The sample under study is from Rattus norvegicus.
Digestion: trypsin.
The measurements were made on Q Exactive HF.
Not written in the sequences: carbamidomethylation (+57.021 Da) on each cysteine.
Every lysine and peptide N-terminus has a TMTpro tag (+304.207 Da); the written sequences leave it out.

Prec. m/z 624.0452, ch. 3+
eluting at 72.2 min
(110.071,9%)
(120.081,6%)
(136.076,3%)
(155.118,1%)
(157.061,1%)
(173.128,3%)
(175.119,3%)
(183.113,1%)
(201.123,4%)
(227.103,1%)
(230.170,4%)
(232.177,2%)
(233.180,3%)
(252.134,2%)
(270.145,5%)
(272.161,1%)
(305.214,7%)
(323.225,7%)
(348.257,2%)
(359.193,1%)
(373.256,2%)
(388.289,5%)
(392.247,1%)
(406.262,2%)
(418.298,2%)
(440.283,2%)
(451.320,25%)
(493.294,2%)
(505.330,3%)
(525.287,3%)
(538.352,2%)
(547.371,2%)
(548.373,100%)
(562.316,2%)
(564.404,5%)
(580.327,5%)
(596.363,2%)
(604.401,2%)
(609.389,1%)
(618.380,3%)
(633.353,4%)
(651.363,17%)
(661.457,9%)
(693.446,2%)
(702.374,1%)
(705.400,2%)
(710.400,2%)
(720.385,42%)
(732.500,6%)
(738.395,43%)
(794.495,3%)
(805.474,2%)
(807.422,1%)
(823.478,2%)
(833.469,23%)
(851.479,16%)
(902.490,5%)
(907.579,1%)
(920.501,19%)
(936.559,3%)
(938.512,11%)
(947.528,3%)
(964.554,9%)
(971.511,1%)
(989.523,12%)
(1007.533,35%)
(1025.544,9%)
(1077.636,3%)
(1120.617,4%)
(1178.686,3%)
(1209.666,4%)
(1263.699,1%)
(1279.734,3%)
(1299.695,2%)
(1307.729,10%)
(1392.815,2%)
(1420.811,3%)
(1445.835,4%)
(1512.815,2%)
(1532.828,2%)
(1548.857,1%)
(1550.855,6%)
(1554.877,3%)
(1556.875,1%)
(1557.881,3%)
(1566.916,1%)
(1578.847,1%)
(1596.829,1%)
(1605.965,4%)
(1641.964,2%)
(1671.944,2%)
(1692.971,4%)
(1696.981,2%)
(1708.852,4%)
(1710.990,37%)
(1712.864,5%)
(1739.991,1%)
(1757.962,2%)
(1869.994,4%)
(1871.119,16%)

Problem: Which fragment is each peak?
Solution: 451.32: y1 | 548.37: y2 | 661.46: y3 | 732.50: y4 | 406.26: b1 | 493.29: b2 | 580.33: b3 | 651.36: b4 | 738.40: b5 | 851.48: b6 | 938.51: b7 | 1025.54: b8 | 1209.67: b10 | 562.32: b3-H2O | 633.35: b4-H2O | 720.39: b5-H2O | 833.47: b6-H2O | 920.50: b7-H2O | 1007.53: b8-H2O | 1120.62: b9-H2O | 710.40: a5 | 173.13: internal SL-CO | 183.11: internal SL-H2O | 201.12: internal SL | 272.16: internal ASL | 359.19: internal SASL | 305.21: whole tag

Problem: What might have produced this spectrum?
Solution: TSSASLSSLALPK (0.99)

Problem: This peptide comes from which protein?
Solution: Treacher Collins Franceschetti syndrome 1, homolog (Predicted), isoform CRA_a (Tcof1_predicted, A6IXE0), residues 576 to 588 (not unique: other genes encoding it, 1).

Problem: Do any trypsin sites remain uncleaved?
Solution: There are none.

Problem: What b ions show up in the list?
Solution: b1, b2, b3, b4, b5, b6, b7, b8 and b10.